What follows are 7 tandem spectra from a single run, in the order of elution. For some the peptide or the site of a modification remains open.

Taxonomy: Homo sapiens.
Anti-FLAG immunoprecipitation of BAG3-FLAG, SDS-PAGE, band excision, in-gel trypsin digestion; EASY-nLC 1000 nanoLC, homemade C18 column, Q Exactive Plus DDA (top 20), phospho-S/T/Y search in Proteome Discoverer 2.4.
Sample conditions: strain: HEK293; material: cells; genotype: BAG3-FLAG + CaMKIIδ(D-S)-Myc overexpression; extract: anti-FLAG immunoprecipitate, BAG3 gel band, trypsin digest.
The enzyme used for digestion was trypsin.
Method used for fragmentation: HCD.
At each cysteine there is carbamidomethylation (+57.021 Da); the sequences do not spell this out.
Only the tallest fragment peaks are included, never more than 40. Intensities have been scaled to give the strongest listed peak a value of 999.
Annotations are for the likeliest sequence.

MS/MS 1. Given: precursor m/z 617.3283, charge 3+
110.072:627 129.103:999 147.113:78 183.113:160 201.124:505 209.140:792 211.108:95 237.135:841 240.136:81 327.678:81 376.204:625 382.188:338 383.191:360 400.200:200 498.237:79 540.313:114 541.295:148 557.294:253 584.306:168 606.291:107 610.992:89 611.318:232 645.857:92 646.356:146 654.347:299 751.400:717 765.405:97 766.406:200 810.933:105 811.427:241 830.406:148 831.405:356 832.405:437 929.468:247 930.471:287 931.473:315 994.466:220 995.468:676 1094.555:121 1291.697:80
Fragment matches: 147.11 (y1 +K), 557.29 (y5), 654.35 (y6 +P), 327.68 (y6^2), 751.40 (y7 +P), 376.20 (y7^2), 645.86 (y12^2), 810.93 (y15^2 +DSK), 129.10 (y1-H2O), 211.11 (b2-H2O), 201.12 (a2), 610.99 (p-H2O^3), 611.32 (p-NH3^3), 540.31 (internal PVSQK), 646.36 (y12^2+i)
Suggested sequence: EVDSKPVSQKPPPPSEK selected as M+1 (moderate, 65%); or EVDSKPVSQ(+0.98)KPPPPSEK (very low, 20%)
Deamidation and a 13C precursor both add about 1 Da.

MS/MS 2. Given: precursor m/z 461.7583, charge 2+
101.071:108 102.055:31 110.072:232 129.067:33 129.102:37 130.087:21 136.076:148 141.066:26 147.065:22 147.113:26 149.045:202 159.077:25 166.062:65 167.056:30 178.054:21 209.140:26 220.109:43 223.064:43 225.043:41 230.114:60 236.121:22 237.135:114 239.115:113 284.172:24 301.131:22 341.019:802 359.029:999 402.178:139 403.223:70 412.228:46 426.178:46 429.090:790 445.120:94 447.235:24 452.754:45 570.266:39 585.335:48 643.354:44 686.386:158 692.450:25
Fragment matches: 585.34 (y5), 686.39 (y6 +T), 412.23 (y7^2 +H), 237.14 (b2 +VH), 403.22 (y7-H2O^2), 209.14 (a2), 452.75 (p-H2O^2), 110.07 (H immonium)
Suggested sequence: VHTVVDRP (low, 55%)

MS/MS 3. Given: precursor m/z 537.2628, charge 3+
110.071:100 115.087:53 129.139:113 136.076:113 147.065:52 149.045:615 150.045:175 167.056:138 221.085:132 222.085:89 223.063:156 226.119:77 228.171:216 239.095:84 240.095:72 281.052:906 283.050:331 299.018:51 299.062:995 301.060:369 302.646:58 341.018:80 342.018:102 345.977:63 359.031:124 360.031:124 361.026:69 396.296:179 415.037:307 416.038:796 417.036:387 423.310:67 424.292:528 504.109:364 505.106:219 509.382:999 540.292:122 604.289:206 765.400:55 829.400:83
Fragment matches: none made
Suggested sequence: not identified

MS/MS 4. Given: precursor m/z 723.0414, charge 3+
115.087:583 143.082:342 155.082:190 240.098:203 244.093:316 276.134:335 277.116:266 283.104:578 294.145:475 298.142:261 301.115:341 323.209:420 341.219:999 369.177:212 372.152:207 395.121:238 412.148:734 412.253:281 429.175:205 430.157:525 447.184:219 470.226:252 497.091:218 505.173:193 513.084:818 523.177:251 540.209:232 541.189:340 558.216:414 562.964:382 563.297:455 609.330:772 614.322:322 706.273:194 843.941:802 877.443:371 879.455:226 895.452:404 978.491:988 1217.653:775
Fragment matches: 341.22 (y3 +PPK), 412.25 (y4 +A), 895.45 (y9), 1217.65 (y12 +PPK), 609.33 (y12^2), 843.94 (y17^2), 879.46 (y18^2 +A), 143.08 (b2 +AA), 323.21 (y3-H2O), 877.44 (y9-H2O), 115.09 (a2), 298.14 (internal PAE), 369.18 (internal APAE), 470.23 (internal PAEAT)
Suggested sequence: AAPS(-18.01)TAPAEATPPKPGEAEAPPK (very low, 25%); or AAPST(-18.01)APAEATPPKPGEAEAPPK (very low, 15%)
The fragments leave the site open.

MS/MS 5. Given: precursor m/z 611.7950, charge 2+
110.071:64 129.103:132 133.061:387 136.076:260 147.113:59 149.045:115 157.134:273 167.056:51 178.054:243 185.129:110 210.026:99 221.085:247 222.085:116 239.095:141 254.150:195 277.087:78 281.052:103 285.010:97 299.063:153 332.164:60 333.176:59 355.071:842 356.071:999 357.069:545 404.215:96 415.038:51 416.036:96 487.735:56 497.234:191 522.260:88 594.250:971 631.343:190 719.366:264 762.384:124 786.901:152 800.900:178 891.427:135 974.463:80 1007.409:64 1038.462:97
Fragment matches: 147.11 (y1 +K), 333.18 (y3 +AD), 404.22 (y4 +A), 631.34 (y7 +GAV), 762.38 (y8 +M), 891.43 (y9 +E), 1038.46 (y10 +M(+15.99)), 185.13 (b2 +AI), 332.16 (b3 +M(+15.99)), 129.10 (y1-H2O), 974.46 (y10-CH4SO), 157.13 (a2)
Suggested sequence: AIM(+15.99)EMGAVAADK (high, 90%)
PTMs: oxidation on M3; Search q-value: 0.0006

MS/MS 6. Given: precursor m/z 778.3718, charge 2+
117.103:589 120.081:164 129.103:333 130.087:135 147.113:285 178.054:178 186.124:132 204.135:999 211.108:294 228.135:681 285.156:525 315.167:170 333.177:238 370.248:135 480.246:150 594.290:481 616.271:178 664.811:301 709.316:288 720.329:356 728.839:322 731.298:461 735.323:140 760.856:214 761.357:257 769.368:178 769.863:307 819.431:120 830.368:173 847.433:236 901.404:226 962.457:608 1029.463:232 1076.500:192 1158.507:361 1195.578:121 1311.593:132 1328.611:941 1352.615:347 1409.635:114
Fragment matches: none made
Suggested sequence: none found

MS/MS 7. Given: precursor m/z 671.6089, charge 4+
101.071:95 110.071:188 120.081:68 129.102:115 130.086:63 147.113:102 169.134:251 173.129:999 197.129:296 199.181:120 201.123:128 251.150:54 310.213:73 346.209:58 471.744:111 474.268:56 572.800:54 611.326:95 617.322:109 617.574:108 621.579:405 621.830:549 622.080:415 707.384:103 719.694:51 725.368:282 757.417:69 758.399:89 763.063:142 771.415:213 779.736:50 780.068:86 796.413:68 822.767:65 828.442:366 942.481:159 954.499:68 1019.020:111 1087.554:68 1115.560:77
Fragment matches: 147.11 (y1 +K), 346.21 (y3 +AQ), 474.27 (y4 +Q), 611.33 (y5 +H), 758.40 (y6 +F), 942.48 (y8 +PS), 471.74 (y8^2), 954.50 (y17^2), 1019.02 (y18^2 +E), 1087.55 (y19^2 +H), 725.37 (y19^3), 763.06 (y20^3 +I), 828.44 (y22^3 +PV), 621.58 (y22^4), 201.12 (b2 +SI), 780.07 (b21^3), 129.10 (y1-H2O), 130.09 (y1-NH3), 173.13 (a2), 169.13 (internal PV-CO), 197.13 (internal PV), 251.15 (internal IH), 310.21 (internal IPV), 101.07 (Q immonium), 110.07 (H immonium), 120.08 (F immonium), 621.83 (y22^4+i), 622.08 (y22^4+2i)
Suggested sequence: SIPVIHEQNVTRPAAQPSFHQAQK (high, 90%)
PTMs: none; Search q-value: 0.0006